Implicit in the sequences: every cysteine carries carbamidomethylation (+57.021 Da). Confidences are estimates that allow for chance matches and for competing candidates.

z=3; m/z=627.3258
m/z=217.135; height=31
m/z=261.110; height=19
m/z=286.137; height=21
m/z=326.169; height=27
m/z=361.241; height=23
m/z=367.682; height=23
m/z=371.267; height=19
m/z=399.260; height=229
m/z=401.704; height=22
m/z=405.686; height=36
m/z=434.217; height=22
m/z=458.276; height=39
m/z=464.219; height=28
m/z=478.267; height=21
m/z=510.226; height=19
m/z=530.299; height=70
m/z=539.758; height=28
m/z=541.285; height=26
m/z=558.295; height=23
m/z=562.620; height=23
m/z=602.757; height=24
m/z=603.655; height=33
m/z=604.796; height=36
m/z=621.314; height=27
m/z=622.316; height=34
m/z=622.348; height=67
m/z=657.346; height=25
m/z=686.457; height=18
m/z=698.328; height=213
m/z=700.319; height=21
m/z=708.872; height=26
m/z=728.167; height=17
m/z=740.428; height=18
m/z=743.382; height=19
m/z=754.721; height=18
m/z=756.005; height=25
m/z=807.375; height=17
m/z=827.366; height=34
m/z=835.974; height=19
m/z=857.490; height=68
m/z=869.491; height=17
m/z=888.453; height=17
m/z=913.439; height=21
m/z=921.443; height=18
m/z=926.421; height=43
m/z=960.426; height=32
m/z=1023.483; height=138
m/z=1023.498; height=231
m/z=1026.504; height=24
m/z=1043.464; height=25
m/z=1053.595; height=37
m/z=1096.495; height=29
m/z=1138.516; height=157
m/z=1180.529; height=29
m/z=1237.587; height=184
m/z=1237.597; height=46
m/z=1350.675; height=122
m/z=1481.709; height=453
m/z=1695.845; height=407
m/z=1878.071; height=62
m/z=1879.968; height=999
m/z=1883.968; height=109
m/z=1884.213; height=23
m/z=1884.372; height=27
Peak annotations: 464.219 is y(4) | 698.328 is y(6) | 827.366 is y(7) | 1023.498 is y(9) | 1138.516 is y(10) | 1237.587 is y(11) | 1350.675 is y(12) | 1481.709 is y(13) | 1695.845 is y(14) | 399.260 is b(3) | 530.299 is b(4) | 857.490 is b(7) | 1053.595 is b(9) | 708.872 is b(12)^2 | 371.267 is a(3) | 621.314 is precursor-H2O^3 | 1879.968 is precursor | 326.169 is int(PVE)
First choice: ALK(hib)MIVDPVEPHGEMK [fairly confident, 90%]
Calculated mass: 1878.9583 Da; Error: -1.5 ppm; Matched intensity: 70%; Source protein: Transcription intermediary factor 1-beta (Trim28, Q62318); Species: Mus musculus; Observed mass: 1878.956 Da

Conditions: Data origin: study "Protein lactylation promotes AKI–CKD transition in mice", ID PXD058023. The specimen is from Mus musculus. Conditions of this sample: material: kidney. Proteolysis: trypsin. The peptides were measured on timsTOF Pro. The software merged each recognised isotope cluster into one peak at charge 1.